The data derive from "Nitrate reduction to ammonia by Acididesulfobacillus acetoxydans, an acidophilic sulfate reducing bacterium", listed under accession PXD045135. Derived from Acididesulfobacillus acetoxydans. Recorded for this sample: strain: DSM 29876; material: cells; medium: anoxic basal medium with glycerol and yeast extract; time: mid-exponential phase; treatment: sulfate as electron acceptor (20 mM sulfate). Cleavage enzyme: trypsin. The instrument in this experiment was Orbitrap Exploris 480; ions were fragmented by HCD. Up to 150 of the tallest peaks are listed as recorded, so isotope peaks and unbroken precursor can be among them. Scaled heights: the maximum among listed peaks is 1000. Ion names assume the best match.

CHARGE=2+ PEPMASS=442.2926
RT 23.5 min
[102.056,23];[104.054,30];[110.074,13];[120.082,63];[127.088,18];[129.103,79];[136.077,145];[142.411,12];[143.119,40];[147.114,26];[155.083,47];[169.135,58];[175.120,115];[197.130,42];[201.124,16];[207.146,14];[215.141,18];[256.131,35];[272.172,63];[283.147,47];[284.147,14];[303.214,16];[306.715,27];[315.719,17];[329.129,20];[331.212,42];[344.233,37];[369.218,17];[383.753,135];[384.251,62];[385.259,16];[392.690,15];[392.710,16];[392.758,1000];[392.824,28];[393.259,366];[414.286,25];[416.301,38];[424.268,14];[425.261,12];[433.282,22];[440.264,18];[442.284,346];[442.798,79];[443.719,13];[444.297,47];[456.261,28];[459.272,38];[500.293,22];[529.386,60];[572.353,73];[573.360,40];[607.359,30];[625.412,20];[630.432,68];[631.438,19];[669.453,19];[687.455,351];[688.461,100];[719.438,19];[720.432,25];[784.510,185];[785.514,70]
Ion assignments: 175.120 y1+, 303.214 y2+, 416.301 y3+, 529.386 y4+, 630.432 y5+, 315.719 y5++, 687.455 y6+, 344.233 y6++, 784.510 y7+, 392.758 y7++, 197.130 b2+, 306.715 y5-H2O++, 383.753 y7-H2O++, 169.135 a2+, 127.088 int. PG-CO, 155.083 int. PG, 215.141 int. TL, 256.131 int. PGT, 369.218 int. PGTL, 384.251 y7-H2O++ iso1, 393.259 y7++ iso1, 631.438 y5+ iso1, 688.461 y6+ iso1, 785.514 y7+ iso1
Peptide: VPGTLLKR
Probability: 99%
Modified residues: none; Chemical formula: C40H74N12O10; Precursor mass error: +6.3 ppm; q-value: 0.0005; Protein: Acyl-CoA dehydrogenase member 9, mitochondrial (DEACI_1578, A0A8S0VX65); Location: 413-420